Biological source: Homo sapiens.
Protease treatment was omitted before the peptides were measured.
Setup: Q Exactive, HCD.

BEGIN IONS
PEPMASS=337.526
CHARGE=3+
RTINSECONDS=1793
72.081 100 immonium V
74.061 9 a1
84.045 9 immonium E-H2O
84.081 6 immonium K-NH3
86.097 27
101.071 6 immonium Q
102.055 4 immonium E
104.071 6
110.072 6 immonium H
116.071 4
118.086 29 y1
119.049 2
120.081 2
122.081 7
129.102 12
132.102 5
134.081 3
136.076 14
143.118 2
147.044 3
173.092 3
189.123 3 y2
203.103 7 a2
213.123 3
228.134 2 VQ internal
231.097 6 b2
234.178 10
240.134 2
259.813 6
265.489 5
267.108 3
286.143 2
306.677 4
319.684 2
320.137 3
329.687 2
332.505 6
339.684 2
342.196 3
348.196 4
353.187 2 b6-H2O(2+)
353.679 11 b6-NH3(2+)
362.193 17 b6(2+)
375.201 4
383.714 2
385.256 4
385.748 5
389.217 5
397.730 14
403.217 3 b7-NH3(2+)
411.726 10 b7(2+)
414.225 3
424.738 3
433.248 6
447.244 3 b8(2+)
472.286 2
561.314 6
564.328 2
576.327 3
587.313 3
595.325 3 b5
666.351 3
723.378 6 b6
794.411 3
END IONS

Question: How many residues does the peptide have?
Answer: 9 residues in total.

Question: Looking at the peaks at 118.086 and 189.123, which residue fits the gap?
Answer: The separation is 71.037, consistent with alanine (A) at residue mass 71.037.

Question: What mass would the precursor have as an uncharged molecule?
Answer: The neutral mass is 1009.556 Da, from (m/z − 1.00728) × 3.

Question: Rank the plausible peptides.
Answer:
#1 TEKHVQVAV: 0.95

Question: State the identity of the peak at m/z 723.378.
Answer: m/z 723.378: b6, the first 6 residues (TEKHVQ), charge 1+.

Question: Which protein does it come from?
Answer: S-phase kinase-associated protein 2 (SKP2, Q13309), residues 270 to 278.